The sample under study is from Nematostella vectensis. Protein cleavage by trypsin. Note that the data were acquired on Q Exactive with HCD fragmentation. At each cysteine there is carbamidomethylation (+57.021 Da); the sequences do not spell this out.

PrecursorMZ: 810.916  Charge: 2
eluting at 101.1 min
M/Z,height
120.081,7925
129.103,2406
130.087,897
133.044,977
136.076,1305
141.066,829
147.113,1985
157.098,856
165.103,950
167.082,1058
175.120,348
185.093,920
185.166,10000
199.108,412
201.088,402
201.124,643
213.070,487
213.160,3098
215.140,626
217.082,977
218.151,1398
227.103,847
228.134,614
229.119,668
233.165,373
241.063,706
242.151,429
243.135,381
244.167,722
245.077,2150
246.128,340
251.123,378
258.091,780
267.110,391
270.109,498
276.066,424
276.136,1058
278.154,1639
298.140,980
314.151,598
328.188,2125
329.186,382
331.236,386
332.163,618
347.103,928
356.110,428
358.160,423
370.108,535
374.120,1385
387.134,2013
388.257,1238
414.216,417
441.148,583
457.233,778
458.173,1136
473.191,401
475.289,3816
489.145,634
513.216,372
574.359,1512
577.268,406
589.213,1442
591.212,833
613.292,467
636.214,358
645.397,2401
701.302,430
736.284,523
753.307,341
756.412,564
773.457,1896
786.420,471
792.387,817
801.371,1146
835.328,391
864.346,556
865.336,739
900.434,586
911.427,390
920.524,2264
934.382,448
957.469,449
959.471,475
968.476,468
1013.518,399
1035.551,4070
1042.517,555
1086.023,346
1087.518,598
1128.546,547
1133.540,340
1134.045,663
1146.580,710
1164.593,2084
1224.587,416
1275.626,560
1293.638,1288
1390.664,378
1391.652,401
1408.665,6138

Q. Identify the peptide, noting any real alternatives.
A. VIDEEDFQAVSGLAK (confidence 0.99)

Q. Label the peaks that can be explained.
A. 120.081 F immonium; 129.103 y1-H2O; 130.087 y1-NH3; 147.113 y1; 185.166 a2; 201.124 y2-NH3; 213.160 b2; 217.082 DE-CO internal; 218.151 y2; 229.119 ID internal; 242.151 GLA internal; 245.077 DE internal; 276.136 FQ internal; 328.188 b3; 329.186 SGLA internal; 331.236 y3; 356.110 DEE-H2O internal; 358.160 IDE internal; 374.120 DEE internal; 388.257 y4; 457.233 b4; 475.289 y5; 489.145 DEED internal; 574.359 y6; 645.397 y7; 701.302 b6; 773.457 y8; 920.524 y9; 1035.551 y10; 1146.580 y11-H2O; 1164.593 y11; 1275.626 y12-H2O; 1293.638 y12; 1390.664 y13-H2O; 1408.665 y13

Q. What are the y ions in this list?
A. y1, y2, y3, y4, y5, y6, y7, y8, y9, y10, y11, y12 and y13.

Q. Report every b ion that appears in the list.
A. b2, b3, b4 and b6.

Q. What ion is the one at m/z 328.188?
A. The m/z 328.188 peak is b3, meaning the first 3 residues (VID), charge 1+.